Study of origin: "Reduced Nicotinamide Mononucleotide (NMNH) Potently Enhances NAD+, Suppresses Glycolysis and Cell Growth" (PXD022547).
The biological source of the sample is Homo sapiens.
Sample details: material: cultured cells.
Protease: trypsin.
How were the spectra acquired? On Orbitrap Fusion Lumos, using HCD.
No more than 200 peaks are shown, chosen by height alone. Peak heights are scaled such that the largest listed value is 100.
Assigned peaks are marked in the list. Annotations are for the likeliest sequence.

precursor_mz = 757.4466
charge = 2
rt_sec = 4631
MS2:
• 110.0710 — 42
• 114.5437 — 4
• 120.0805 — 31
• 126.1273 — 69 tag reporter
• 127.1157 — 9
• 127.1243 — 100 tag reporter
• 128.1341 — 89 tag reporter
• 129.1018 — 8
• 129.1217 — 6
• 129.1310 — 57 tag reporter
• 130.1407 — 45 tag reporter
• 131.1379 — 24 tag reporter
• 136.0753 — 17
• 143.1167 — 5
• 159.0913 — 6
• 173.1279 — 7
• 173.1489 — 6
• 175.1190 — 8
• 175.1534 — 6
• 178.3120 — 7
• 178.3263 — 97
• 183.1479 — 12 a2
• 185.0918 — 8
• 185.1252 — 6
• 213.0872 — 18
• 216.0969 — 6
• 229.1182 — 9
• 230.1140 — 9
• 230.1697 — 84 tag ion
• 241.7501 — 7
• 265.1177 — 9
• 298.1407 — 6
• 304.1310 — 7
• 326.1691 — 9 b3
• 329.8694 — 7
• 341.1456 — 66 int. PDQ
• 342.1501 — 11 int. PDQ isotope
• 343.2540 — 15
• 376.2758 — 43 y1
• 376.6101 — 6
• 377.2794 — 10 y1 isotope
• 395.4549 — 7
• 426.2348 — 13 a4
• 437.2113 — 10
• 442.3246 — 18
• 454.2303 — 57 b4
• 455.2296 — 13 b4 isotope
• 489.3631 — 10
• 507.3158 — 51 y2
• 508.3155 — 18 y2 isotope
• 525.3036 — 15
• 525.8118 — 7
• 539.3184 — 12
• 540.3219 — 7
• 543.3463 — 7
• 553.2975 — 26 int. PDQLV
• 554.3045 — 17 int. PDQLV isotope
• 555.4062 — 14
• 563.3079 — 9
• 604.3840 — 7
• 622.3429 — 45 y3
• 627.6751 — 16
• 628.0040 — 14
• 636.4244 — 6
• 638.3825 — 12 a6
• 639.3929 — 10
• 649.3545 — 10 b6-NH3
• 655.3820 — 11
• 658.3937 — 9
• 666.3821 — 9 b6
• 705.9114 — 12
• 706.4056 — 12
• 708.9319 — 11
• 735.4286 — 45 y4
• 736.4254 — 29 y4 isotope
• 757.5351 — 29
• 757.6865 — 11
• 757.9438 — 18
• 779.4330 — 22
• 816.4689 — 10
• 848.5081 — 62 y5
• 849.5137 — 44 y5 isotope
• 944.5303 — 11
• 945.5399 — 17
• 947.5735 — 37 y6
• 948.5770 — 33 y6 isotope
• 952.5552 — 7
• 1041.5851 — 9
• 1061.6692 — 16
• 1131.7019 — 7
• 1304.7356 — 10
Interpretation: IPDQLVILDMK[+229.1629]
Certainty: 99%
Mods: a TMT 6/10/11-plex tag on K11
Matched intensity: 60%
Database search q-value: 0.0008
Protein: Transmembrane emp24 domain-containing protein 10 (TMED10, P49755)
Protein positions: 117-127
Taxon: Homo sapiens
Neutral mass: 1512.879 Da